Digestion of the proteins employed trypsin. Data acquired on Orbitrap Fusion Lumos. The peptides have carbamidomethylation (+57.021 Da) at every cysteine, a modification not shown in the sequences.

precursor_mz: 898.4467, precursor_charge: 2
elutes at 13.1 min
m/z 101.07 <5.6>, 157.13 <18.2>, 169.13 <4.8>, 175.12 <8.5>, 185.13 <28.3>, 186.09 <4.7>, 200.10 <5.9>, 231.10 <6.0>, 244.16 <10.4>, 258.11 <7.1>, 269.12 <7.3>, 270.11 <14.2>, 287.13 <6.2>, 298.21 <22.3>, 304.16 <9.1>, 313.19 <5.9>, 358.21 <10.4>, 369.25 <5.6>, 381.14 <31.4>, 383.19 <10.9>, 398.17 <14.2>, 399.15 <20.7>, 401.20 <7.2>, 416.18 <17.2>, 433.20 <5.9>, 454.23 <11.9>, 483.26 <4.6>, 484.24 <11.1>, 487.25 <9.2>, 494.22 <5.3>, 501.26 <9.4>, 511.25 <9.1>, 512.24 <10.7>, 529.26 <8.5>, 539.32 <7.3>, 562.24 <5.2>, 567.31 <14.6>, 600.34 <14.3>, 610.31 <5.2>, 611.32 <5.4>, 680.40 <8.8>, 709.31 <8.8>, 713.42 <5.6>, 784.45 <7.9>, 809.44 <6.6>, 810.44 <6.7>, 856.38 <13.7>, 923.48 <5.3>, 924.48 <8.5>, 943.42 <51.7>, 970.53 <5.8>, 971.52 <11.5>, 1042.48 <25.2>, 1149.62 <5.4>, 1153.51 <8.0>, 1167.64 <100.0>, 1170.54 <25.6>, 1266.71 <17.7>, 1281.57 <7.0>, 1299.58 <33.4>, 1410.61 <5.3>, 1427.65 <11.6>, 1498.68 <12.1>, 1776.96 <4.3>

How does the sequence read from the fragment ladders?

Neutral precursor mass: 1794.879 Da, from m/z 898.4467 at charge 2+.

y ions: C-terminus first, starting mass water plus a proton (19.018):
y1 175.12: +156.10 = R
y2 304.16: +129.04 = E
y3 433.20: +129.04 = E
y4 562.24: +129.04 = E
y5 709.31: +147.07 = F
y6 856.38: +147.07 = F
y7 943.42: +87.04 = S
y8 1042.48: +99.06 = V
y9 1170.54: +128.06 = Q
y10 1299.58: +129.04 = E
y11 1427.65: +128.07 = Q
y12 1498.68: +71.03 = A
Step from the last y ion to MH+: 297.21 = a stretch of undetermined residues

b series read N-terminus first; origin at a proton (1.007):
b2 185.13: +184.12 = a mass that would fit A + L/I
b3 298.21: +113.08 = L/I
b4 369.25: +71.04 = A

That gives [184.12 Da]LAQEQVSFFEEER; these steps do not settle the rest. Read L as L or I.

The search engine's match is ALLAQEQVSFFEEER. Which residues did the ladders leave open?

184.12: AL, 184.121 by calculation
Calculated mass 1794.879 Da; observed 1794.879 Da.

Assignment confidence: 99%
Peak identities: 101.07 (immonium Q), 157.13 (a(2)), 175.12 (y(1)), 185.13 (b(2)), 200.10 (internal AQ), 258.11 (internal QE), 287.13 (y(2)-NH3), 298.21 (b(3)), 304.16 (y(2)), 313.19 (internal LAQ), 369.25 (b(4)), 416.18 (y(3)-NH3), 433.20 (y(3)), 562.24 (y(4)), 709.31 (y(5)), 856.38 (y(6)), 923.48 (b(9)-NH3), 943.42 (y(7)), 1042.48 (y(8)), 1153.51 (y(9)-NH3), 1170.54 (y(9)), 1281.57 (y(10)-H2O), 1299.58 (y(10)), 1410.61 (y(11)-NH3), 1427.65 (y(11)), 1498.68 (y(12))